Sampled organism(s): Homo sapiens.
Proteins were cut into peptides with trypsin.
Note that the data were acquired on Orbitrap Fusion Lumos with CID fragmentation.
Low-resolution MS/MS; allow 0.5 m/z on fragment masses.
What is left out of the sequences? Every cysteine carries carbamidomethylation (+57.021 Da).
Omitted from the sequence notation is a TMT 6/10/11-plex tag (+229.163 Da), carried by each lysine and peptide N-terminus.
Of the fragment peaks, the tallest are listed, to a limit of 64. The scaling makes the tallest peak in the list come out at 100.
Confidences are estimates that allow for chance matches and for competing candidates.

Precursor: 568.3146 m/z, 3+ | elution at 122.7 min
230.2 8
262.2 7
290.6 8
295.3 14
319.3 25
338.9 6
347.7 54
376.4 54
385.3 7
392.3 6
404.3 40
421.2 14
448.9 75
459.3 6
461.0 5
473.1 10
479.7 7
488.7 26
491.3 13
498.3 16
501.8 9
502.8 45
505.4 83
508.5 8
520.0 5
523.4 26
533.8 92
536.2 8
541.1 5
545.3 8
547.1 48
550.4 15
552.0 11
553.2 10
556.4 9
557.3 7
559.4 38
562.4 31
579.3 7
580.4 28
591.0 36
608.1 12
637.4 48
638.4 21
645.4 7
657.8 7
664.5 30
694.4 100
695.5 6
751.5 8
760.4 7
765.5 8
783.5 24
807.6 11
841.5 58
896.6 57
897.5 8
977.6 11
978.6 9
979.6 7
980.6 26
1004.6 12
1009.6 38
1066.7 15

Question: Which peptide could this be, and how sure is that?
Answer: ATMSYLLGGGM[+15.9949]K (very high)

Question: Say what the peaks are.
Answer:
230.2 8 n/a
262.2 7 y2(2+)
290.6 8 n/a
295.3 14 n/a
319.3 25 y4(2+)
338.9 6 n/a
347.7 54 y5(2+)
376.4 54 y1
385.3 7 n/a
392.3 6 n/a
404.3 40 y6(2+)
421.2 14 n/a
448.9 75 b6(2+)
459.3 6 n/a
461.0 5 y7(2+)
473.1 10 n/a
479.7 7 n/a
488.7 26 n/a
491.3 13 n/a
498.3 16 n/a
501.8 9 n/a
502.8 45 n/a
505.4 83 n/a
508.5 8 n/a
520.0 5 n/a
523.4 26 y2
533.8 92 b8(2+)
536.2 8 n/a
541.1 5 n/a
545.3 8 n/a
547.1 48 n/a
550.4 15 n/a
552.0 11 n/a
553.2 10 n/a
556.4 9 n/a
557.3 7 n/a
559.4 38 n/a
562.4 31 n/a
579.3 7 n/a
580.4 28 y3
591.0 36 b10(2+)
608.1 12 n/a
637.4 48 y4
638.4 21 y4 isotope
645.4 7 n/a
657.8 7 n/a
664.5 30 b11(2+)
694.4 100 y5
695.5 6 y5 isotope
751.5 8 n/a
760.4 7 n/a
765.5 8 b5-H2O
783.5 24 b5
807.6 11 y6
841.5 58 n/a
896.6 57 b6
897.5 8 b6 isotope
977.6 11 n/a
978.6 9 n/a
979.6 7 n/a
980.6 26 n/a
1004.6 12 n/a
1009.6 38 b7
1066.7 15 b8

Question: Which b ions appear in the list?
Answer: b5, b6, b7, b8, b10 and b11.

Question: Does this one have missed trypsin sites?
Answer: None were missed.

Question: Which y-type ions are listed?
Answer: y1, y2, y3, y4, y5, y6 and y7.